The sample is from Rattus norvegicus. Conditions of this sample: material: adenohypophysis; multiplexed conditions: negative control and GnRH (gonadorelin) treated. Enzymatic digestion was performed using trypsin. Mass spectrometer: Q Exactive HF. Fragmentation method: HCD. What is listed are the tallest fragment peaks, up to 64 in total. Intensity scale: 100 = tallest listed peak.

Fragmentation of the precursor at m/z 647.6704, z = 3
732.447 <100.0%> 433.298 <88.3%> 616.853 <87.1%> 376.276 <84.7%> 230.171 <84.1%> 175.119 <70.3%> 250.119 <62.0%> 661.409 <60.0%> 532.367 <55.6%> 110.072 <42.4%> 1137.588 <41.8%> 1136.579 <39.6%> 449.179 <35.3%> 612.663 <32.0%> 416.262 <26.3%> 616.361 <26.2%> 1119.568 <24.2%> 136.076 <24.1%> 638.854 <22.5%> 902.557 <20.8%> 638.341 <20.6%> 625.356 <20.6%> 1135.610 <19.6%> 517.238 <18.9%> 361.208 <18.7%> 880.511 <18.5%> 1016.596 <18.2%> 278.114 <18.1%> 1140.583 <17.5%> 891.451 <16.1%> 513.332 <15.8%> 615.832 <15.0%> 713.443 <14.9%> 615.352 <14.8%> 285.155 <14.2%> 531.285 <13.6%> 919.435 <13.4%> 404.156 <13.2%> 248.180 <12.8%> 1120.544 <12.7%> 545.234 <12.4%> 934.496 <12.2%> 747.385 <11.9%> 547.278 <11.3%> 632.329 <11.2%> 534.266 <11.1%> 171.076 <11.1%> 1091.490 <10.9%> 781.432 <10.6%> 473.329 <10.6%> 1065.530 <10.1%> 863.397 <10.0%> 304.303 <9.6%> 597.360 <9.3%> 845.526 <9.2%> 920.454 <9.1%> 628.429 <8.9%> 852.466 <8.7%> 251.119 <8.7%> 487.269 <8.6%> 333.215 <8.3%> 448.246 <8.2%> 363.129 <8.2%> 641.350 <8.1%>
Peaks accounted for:
376.276,y1 +K(tmt)
513.332,y2 +H
632.329,b3 +(tmt)-LC(cam)E
863.397,b5 +AC(cam)
1091.490,b7 +PM
110.072,H immonium
230.171,intact tag
ID: (tmt)-LC(cam)EAC(cam)PMHSLHK(tmt)
Confidence: highly likely
Mods: a TMT 6/10/11-plex tag on the N-terminus, carbamidomethylation on C2, carbamidomethylation on C5 and a TMT 6/10/11-plex tag on K12
Chemical formula: C77[13C]8H139N21[15N]2O22S3
Monoisotopic mass: 1939.9836 Da
Mass error: +3.0 ppm
Matched intensity: 16%
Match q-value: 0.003
Protein match: TBC1 domain family member 4 (Tbc1d4, D3ZGN0)
Precursor neutral mass: 1939.989 Da